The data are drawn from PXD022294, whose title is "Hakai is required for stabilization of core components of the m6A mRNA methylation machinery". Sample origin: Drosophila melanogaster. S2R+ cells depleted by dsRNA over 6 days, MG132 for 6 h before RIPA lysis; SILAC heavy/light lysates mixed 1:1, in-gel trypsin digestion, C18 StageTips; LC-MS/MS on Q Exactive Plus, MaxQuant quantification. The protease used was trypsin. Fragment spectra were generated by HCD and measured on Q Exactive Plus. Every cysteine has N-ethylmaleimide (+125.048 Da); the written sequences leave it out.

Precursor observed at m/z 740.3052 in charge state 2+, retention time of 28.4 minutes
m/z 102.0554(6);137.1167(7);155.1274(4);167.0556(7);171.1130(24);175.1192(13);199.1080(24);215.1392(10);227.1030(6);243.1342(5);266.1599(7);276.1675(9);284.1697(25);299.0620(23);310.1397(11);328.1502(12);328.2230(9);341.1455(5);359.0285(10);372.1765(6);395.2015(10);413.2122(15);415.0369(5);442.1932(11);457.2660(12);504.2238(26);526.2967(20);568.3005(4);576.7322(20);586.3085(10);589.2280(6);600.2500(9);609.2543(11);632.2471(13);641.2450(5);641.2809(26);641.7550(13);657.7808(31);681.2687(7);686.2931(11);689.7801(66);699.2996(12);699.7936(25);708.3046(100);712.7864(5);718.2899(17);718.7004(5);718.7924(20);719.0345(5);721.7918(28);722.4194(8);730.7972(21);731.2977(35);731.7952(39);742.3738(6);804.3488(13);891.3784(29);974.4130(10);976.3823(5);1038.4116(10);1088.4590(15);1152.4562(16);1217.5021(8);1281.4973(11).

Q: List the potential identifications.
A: TPENM(ox)SYHCTR [very high]

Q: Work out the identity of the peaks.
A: 175.1192: y1 | 276.1675: y2 | 504.2238: y3 | 641.2809: y4 | 804.3488: y5 | 891.3784: y6 | 1038.4116: y7 | 1152.4562: y8 | 576.7322: y8^2+ | 1281.4973: y9 | 689.7801: y10^2+ | 199.1080: b2 | 328.1502: b3 | 442.1932: b4 | 589.2280: b5 | 976.3823: b8 | 974.4130: y7-CH4SO | 1088.4590: y8-CH4SO | 1217.5021: y9-CH4SO | 632.2471: y9-H2O^2+ | 657.7808: y10-CH4SO^2+ | 681.2687: y10-NH3^2+ | 310.1397: b3-H2O | 171.1130: a2 | 708.3046: prec-CH4SO^2+ | 731.2977: prec-H2O^2+ | 731.7952: prec-NH3^2+ | 227.1030: internal PE | 341.1455: internal PEN | 102.0554: immonium E

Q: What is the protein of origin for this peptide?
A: Lysosome-associated membrane glycoprotein 5 (Lamp1, Q8SZP0), residues 222 to 232 (not unique: other genes encoding it, 1).

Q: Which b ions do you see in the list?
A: b2, b3, b4, b5 and b8.